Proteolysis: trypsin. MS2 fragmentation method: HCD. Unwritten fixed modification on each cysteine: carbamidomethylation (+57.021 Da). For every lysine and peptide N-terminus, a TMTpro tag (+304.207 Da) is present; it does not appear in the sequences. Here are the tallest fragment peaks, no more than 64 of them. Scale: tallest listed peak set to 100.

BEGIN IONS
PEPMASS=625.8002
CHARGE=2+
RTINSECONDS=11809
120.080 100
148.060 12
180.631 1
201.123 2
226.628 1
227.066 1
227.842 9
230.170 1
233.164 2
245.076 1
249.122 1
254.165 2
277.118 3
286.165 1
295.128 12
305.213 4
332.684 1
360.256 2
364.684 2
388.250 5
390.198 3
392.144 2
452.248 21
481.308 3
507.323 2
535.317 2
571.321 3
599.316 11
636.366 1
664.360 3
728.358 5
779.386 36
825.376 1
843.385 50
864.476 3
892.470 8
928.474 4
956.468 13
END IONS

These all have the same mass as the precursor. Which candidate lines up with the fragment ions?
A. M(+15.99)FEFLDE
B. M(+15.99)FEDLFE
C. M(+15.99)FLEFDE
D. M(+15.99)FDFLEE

B, that is, M(+15.99)FEDLFE. Counting the matched b and y ions gives 4 for A, 7 for B, 3 for C and 3 for D.

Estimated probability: 0.99
What each peak is: Imm-F 120.080 | y1 148.060 | int. ED-H2O 227.066 | int. ED 245.076 | y2-H2O 277.118 | y2 295.128 | tag ion 305.213 | y3-H2O 390.198 | int. FED 392.144 | b1 452.248 | b2-CH4SO 535.317 | a2 571.321 | b2 599.316 | b3-CH4SO 664.360 | b3 728.358 | b4-CH4SO 779.386 | b4-H2O 825.376 | b4 843.385 | b5-CH4SO 892.470 | a5 928.474 | b5 956.468